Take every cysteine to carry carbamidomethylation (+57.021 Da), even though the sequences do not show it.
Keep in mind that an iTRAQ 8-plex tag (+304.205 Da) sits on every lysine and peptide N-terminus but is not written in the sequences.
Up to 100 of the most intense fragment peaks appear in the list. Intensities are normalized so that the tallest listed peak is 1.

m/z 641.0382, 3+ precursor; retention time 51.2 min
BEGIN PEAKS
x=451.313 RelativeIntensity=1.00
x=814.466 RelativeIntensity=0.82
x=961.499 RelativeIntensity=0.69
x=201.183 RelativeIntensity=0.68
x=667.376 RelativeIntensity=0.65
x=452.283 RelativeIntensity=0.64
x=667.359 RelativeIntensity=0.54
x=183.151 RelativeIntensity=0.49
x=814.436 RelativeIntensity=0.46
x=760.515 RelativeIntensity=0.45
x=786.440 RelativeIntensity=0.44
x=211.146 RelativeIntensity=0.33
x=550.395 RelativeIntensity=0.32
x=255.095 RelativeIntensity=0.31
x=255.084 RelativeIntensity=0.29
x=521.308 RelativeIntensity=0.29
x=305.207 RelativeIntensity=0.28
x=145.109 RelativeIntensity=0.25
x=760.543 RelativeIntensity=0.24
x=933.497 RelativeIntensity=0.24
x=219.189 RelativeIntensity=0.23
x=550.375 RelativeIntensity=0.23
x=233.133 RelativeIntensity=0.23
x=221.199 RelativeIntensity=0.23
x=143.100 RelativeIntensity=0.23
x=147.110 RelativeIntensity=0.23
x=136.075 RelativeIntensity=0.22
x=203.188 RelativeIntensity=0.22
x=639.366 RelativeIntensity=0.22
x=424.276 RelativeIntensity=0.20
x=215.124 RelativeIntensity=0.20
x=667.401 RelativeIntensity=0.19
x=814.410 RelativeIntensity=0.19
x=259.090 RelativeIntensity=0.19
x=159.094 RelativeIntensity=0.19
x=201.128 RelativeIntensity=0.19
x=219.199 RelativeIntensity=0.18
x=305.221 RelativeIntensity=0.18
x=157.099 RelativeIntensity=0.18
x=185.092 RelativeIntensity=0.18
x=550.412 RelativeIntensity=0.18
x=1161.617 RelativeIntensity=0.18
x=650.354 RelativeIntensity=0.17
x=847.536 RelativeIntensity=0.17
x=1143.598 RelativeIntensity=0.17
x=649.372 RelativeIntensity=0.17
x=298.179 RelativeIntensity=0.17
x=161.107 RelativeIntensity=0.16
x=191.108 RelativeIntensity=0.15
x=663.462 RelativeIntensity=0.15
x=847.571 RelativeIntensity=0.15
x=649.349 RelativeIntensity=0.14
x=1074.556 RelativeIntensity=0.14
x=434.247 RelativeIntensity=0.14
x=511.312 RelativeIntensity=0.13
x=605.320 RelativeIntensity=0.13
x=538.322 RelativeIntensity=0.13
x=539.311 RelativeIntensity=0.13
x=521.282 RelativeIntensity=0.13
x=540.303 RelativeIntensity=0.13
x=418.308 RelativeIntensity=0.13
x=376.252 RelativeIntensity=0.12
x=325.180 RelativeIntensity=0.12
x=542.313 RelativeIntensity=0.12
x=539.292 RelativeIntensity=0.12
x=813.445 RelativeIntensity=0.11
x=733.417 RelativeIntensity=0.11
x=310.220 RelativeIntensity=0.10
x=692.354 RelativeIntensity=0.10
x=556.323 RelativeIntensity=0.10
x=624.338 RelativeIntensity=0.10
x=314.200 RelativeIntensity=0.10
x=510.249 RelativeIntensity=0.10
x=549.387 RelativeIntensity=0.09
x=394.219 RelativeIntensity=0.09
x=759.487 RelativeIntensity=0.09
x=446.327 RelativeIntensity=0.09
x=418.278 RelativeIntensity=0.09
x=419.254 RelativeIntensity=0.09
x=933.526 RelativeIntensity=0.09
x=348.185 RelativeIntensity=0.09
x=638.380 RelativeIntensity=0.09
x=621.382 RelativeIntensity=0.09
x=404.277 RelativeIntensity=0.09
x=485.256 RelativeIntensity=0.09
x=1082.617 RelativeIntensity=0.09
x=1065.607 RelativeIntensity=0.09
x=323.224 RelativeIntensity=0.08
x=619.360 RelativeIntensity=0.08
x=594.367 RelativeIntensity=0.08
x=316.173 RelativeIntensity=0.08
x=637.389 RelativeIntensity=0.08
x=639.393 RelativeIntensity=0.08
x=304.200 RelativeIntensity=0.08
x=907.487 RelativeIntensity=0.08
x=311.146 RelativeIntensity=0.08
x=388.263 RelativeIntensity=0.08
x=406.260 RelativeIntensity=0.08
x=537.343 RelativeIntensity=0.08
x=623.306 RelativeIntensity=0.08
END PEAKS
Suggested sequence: FSQFFISPLVK
Confidence: high
Molecular formula: C80[13C]14H145N19[15N]2O21
Calculated mass: 1920.1334 Da
Precursor error: -21.1 ppm
Backbone bonds with an ion: 10 of 10
Identified fragments: y5++ = 424.276 | y1 = 451.313 | b1 = 452.283 | a2 = 511.312 | b2-H2O = 521.308 | b2 = 539.311 | y2 = 550.395 | a3 = 639.366 | b3-H2O = 649.372 | b3-NH3 = 650.354 | y3 = 663.462 | b3 = 667.376 | y4 = 760.515 | a4 = 786.440 | b4 = 814.436 | y5 = 847.571 | b5 = 961.499 | b7-H2O = 1143.598 | b7 = 1161.617

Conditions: Source organism: Arachis hypogaea. Sample conditions: run type: fraction series; material: shell; extract: high-pH reversed-phase peptide fraction; itraq channels: mixed treatment conditions. Enzyme used for proteolysis: trypsin. The mass spectrometer was TripleTOF 5600.